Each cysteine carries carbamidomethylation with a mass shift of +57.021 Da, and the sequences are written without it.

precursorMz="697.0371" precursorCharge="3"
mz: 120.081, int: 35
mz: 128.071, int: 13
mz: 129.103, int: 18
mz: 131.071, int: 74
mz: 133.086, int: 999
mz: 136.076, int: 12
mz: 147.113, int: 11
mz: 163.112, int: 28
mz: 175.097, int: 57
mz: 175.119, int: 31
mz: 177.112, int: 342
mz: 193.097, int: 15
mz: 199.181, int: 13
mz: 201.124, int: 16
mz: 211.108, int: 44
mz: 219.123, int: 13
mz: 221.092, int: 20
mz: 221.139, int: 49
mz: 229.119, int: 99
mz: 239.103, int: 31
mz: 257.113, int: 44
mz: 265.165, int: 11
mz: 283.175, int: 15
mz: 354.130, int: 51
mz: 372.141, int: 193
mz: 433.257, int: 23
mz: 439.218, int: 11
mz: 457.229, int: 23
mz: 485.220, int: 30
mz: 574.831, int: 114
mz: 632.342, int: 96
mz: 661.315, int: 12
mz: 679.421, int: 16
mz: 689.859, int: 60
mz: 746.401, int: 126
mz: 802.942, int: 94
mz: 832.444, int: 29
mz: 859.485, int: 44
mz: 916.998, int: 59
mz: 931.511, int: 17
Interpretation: [Delta:H(2)C(2)]-ETDLLLDDSLVSIFGNRR
Certainty: 40%
Alternatives: anything else - 60%
Matched peaks: F immonium at 120.081, a_1 at 128.071, y_1 at 175.119, a_2 at 229.119, b_2-H2O at 239.103, b_2 at 257.113, b_3-H2O at 354.130, b_3 at 372.141, a_4 at 457.229, b_4 at 485.220, y_10++ at 574.831, y_11++ at 632.342, y_12++ at 689.859, y_13++ at 746.401, y_14++ at 802.942, y_7-NH3 at 832.444, y_15++ at 859.485, y_16++ at 916.998, y_8-NH3 at 931.511

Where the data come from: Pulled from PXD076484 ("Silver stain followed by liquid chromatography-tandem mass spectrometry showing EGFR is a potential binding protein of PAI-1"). The sample analysed here came from Homo sapiens. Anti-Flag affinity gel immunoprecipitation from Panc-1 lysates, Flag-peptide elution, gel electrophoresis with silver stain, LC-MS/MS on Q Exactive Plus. Recorded for this sample: strain: Panc-1; material: pancreatic ductal adenocarcinoma cells; treatment: pull-down with bait Flag-PAI-1; extract: anti-Flag immunoprecipitate. Digestion of the proteins employed trypsin. Precursors were fragmented using HCD; instrument: Q Exactive Plus.